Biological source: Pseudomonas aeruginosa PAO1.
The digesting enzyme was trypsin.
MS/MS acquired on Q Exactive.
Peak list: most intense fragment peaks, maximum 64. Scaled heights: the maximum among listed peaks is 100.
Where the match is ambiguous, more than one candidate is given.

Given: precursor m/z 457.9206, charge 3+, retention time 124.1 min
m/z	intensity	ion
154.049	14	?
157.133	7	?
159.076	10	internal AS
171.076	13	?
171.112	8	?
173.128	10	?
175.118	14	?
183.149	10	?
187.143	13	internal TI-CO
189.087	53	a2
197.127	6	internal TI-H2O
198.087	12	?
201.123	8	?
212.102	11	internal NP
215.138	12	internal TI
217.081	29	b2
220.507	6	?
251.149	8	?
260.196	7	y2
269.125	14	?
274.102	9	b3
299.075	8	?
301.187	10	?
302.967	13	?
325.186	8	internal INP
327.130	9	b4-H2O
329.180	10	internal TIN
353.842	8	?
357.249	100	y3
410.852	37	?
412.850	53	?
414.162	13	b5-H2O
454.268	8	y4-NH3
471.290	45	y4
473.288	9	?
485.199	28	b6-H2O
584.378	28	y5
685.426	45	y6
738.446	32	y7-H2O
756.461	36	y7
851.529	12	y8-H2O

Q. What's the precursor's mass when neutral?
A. 1370.740 Da, the result of (m/z minus 1.00728) times 3.

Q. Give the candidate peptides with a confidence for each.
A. SEGASALATINPLK, confident

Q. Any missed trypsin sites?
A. It has none.

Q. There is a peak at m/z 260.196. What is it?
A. Assignment for m/z 260.196: y2, i.e. the last 2 residues (LK), charge 1+.